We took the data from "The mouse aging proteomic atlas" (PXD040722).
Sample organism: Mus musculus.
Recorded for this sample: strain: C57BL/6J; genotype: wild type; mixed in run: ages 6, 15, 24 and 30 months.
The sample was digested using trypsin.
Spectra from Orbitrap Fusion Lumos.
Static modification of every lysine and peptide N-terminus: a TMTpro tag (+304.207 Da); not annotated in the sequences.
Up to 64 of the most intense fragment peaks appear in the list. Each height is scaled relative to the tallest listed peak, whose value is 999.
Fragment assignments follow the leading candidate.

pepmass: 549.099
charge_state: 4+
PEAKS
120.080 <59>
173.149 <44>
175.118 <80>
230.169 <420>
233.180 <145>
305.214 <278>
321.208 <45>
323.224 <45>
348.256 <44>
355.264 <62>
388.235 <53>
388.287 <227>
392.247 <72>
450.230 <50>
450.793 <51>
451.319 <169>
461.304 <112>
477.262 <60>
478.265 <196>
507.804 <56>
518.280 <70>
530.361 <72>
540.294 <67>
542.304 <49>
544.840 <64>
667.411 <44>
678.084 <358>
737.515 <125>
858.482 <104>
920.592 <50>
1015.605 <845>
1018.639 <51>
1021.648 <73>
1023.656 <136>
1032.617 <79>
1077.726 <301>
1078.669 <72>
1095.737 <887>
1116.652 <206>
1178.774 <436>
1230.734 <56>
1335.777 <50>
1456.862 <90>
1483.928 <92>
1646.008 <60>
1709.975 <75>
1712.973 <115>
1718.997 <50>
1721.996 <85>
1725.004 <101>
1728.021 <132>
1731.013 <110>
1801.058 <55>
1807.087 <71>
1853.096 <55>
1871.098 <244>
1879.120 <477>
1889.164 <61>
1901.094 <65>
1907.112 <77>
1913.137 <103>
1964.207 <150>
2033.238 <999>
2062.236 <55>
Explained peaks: 1015.61 -> b3, 1178.77 -> y5, 1077.73 -> y4, 305.21 -> whole tag, 1116.65 -> b4, 451.32 -> y1, 737.52 -> b1, 1456.86 -> y7, 530.36 -> y2-H2O, 544.84 -> p-NH3^4, 1646.01 -> b6, 450.79 -> b2^2
Best hit: KYDTPKPK [99%]
Mods: only the fixed ones
Share of listed intensity explained: 28%
Bond coverage: 6 of 7
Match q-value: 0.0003
Taxon: Mus musculus
Measured neutral mass: 2192.367 Da
Stretches of unproven order: P5-K6